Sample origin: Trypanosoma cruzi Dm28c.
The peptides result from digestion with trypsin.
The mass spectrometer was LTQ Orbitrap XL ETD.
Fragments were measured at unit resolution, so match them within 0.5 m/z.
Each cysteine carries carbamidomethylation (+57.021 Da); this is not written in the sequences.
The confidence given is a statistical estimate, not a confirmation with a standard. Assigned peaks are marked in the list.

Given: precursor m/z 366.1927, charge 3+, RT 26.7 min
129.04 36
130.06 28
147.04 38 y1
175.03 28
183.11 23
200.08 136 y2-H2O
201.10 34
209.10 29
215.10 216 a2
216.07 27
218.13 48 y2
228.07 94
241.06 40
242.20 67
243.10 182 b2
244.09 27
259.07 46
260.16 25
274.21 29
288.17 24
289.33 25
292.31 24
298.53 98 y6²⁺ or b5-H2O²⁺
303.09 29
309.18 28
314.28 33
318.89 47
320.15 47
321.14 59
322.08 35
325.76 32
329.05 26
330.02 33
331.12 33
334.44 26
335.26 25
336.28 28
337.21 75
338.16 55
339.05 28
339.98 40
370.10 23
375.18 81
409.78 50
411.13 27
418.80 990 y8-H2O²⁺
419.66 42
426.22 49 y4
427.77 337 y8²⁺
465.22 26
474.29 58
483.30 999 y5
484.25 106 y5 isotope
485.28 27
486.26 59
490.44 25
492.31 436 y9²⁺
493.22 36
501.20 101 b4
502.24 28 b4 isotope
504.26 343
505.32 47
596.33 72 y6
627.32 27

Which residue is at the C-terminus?
The residue is lysine (K).

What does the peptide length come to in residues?
Residues: 10.

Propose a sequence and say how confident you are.
IEEELGAHAK [99%]

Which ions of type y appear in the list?
y1, y2, y4, y5, y6, y8 and y9.